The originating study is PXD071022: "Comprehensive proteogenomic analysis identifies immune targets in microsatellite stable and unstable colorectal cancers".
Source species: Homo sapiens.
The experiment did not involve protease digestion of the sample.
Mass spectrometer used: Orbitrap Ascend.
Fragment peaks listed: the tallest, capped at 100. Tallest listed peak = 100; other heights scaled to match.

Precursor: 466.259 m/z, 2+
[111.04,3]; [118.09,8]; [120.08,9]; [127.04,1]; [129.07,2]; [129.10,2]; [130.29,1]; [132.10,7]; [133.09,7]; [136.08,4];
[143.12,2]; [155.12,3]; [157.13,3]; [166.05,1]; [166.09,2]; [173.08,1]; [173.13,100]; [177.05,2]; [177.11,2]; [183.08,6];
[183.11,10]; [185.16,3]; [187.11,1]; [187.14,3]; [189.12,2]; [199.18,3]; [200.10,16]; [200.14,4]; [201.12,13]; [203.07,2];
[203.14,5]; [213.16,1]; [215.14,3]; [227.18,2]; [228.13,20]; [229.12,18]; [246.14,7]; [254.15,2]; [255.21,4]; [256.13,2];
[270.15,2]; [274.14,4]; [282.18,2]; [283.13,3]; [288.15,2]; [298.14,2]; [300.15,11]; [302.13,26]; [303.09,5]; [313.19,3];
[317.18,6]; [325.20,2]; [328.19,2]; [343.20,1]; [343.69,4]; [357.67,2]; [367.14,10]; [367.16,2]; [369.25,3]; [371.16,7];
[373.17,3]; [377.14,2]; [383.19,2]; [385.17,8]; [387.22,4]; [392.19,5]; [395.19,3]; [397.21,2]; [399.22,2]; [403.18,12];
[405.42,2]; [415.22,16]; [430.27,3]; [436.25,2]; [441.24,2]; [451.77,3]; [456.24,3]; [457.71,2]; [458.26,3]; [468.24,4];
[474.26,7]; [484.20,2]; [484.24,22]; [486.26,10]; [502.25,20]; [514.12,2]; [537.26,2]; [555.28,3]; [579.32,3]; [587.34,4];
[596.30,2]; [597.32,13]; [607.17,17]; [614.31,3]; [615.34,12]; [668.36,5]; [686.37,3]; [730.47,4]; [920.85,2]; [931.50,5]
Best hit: SISDVIAQV [firm, 99%]
Mods: none
Chemical formula: C40H70N10O15
Calculated monoisotopic mass: 930.5022 Da
Share of listed intensity explained: 62%
Backbone bonds with an ion: 7 of 8
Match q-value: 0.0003
Taxon: Homo sapiens
Neutral mass: 930.503 Da
Residues the ladder does not order: S1-I2
Fragment annotation:
* 118.09 = y1
* 246.14 = y2
* 317.18 = y3
* 430.27 = y4
* 201.12 = b2
* 288.15 = b3
* 403.18 = b4
* 502.25 = b5
* 615.34 = b6
* 686.37 = b7
* 228.13 = y2-H2O
* 229.12 = y2-NH3
* 300.15 = y3-NH3
* 183.11 = b2-H2O
* 270.15 = b3-H2O
* 385.17 = b4-H2O
* 484.24 = b5-H2O
* 597.32 = b6-H2O
* 668.36 = b7-H2O
* 173.13 = a2
* 474.26 = a5
* 587.34 = a6
* 185.16 = internal-VI-CO
* 200.10 = internal-AQ
* 203.07 = internal-SD
* 213.16 = internal-VI
* 302.13 = internal-SDV
* 313.19 = internal-IAQ
* 328.19 = internal-DVI
* 399.22 = internal-DVIA
* 415.22 = internal-ISDV